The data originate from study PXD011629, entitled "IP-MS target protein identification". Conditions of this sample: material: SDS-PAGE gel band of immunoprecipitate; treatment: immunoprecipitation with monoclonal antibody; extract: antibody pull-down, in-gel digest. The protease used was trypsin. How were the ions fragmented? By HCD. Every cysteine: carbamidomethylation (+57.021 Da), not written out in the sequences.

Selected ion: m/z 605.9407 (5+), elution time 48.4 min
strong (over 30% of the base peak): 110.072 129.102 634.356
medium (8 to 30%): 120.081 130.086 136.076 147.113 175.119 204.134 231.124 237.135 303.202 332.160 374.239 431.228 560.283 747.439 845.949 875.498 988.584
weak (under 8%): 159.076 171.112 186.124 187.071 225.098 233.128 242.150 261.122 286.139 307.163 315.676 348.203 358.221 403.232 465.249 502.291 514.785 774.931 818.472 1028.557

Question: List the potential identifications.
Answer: {"KHVHQIDAVLLSHPDPLHLGALPYAVGK": "near certain"}

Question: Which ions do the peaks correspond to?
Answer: 147.113 = y1, 204.134 = y2, 303.202 = y3, 374.239 = y4, 634.356 = y6, 747.439 = y7, 818.472 = y8, 875.498 = y9, 988.584 = y10, 502.291 = b4, 315.676 = b5(2+), 465.249 = b8(2+), 1028.557 = b9, 514.785 = b9(2+), 845.949 = b15(2+), 129.102 = y1-H2O, 130.086 = y1-NH3, 186.124 = y2-H2O, 348.203 = b3-NH3, 307.163 = b5-NH3(2+), 159.076 = internal DA-CO, 171.112 = internal AV, 187.071 = internal DA, 225.098 = internal SH, 233.128 = internal PY-CO, 237.135 = internal HV, 242.150 = internal QI, 261.122 = internal PY, 286.139 = internal DAV, 332.160 = internal PYA, 431.228 = internal PYAV, 560.283 = internal PDPLH, 110.072 = imm(H), 136.076 = imm(Y)

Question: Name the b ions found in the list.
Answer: b4, b5, b8, b9 and b15.

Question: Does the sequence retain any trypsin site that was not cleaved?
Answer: Yes, 1; the enzyme did not cut after K1.